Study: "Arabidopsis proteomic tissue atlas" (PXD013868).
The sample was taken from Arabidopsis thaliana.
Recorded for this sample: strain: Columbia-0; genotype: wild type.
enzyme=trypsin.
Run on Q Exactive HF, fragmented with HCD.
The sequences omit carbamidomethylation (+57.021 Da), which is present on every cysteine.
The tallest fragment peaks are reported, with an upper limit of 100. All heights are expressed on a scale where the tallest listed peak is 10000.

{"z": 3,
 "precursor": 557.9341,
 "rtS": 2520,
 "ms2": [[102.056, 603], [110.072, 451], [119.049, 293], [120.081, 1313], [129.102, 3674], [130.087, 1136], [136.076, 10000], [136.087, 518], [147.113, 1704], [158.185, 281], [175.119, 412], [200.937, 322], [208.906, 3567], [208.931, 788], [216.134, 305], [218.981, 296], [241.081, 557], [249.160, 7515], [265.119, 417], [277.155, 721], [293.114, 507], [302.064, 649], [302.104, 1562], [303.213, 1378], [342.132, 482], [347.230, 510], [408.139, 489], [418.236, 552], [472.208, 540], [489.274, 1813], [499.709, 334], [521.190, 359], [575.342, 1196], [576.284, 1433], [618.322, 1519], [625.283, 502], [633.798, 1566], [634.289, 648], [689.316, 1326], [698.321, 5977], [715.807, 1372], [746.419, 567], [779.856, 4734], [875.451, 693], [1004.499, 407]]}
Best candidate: LYEDFEEKEADRK, 99%
Molecular formula: C73H110N18O27
Calculated monoisotopic mass: 1670.7788 Da
Error: +1.0 ppm
Backbone bonds with an ion: 12 of 12
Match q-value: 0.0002
Identified fragments: 147.113 = y1; 303.213 = y2; 418.236 = y3; 489.274 = y4; 618.322 = y5; 746.419 = y6; 875.451 = y7; 1004.499 = y8; 576.284 = y9++; 633.798 = y10++; 698.321 = y11++; 779.856 = y12++; 277.155 = b2; 129.102 = y1-H2O; 130.087 = y1-NH3; 625.283 = y10-NH3++; 689.316 = y11-H2O++; 249.160 = a2; 265.119 = int. YE-CO; 293.114 = int. YE; 408.139 = int. YED; 521.190 = int. EDFE; 102.056 = E immonium; 120.081 = F immonium; 136.076 = Y immonium